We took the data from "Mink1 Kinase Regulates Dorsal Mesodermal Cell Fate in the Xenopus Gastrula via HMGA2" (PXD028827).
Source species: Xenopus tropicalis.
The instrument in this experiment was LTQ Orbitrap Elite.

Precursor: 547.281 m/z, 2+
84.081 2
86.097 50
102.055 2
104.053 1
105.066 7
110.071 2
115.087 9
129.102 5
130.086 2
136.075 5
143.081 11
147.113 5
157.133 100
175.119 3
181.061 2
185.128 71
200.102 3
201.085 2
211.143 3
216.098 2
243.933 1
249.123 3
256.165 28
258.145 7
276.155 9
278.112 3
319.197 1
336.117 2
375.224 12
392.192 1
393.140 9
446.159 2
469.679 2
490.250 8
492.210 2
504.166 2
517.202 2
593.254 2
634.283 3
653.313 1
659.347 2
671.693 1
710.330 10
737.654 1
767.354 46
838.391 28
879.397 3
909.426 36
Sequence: ALAAGGYN[Deamidated]VEK (0.99)
Modified residues: deamidation on N8
Intensity explained: 90%
Cleavages seen: 9 of 10
Measured neutral mass: 1092.547 Da
Order not shown by the fragments: A1-L2
Annotated peaks: y1 +K (147.113), y2 +E (276.155), y3 +V (375.224), y4 +N[Deamidated] (490.250), y5 +Y (653.313), y6 +G (710.330), y7 +G (767.354), y8 +A (838.391), y9 +A (909.426), b2 +AL (185.128), b3 +A (256.165), y1-H2O (129.102), y1-NH3 (130.086), y2-H2O (258.145), a2 (157.133), int. AA-CO (115.087), int. AA (143.081), int. AAG (200.102), int. GGY (278.112), int. GYN[Deamidated] (336.117), int. GGYN[Deamidated] (393.140), immonium K-NH3 (84.081), immonium L/I (86.097), immonium E (102.055), immonium Y (136.075)